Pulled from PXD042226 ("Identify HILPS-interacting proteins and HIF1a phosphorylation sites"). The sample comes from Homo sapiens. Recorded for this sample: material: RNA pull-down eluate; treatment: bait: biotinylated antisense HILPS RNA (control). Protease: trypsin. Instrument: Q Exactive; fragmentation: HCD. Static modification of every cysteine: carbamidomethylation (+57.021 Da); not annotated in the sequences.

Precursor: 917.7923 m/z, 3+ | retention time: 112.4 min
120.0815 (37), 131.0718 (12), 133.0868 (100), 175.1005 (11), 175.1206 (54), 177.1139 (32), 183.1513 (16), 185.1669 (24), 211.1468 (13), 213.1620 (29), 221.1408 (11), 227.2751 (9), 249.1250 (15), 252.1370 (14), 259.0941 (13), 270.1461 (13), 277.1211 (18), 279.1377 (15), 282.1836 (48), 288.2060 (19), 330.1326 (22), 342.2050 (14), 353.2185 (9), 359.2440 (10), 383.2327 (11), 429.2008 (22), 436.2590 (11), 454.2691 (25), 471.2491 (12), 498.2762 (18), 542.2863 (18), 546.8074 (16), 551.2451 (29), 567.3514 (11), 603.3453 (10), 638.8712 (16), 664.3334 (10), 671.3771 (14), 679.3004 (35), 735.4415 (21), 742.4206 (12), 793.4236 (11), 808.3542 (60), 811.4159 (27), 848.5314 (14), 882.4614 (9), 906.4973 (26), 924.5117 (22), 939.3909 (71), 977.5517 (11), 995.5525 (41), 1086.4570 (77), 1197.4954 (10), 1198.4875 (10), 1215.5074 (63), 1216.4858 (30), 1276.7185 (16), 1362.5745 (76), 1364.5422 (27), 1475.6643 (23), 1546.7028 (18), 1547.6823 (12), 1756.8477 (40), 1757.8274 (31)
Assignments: 1086.4570 = y(8) | 1362.5745 = y(10) | 939.3909 = y(7) | 1215.5074 = y(9) | 175.1206 = y(1) | 282.1836 = int(IAP) | 995.5525 = b(10) | 1756.8477 = y(14) | 120.0815 = Imm-F | 213.1620 = b(2) | 811.4159 = b(8) | 906.4973 = b(9)-H2O | 454.2691 = int(PATIA) | 185.1669 = a(2) | 1475.6643 = y(11) | 924.5117 = b(9) | 330.1326 = int(EEA) | 429.2008 = int(VEEA) | 288.2060 = y(2) | 542.2863 = b(5) | 1546.7028 = y(12) | 277.1211 = int(FE) | 1276.7185 = b(13) | 183.1513 = int(PL-CO) | 249.1250 = int(FE-CO) | 671.3771 = int(PLAIFE) | 252.1370 = int(PAT-H2O) | 342.2050 = b(3) | 270.1461 = int(PAT) | 259.0941 = int(EE) | 211.1468 = int(PL) | 471.2491 = b(4) | 793.4236 = b(8)-H2O | 383.2327 = int(PATI) | 977.5517 = b(10)-H2O | 359.2440 = y(3) | 1198.4875 = y(9)-NH3 | 1197.4954 = y(9)-H2O | 353.2185 = int(APLA)
Peptide: IVEEAPATIAPLAIFEFM[+31.9898]EQCAIR (60%); alternatively another sequence or form (40%)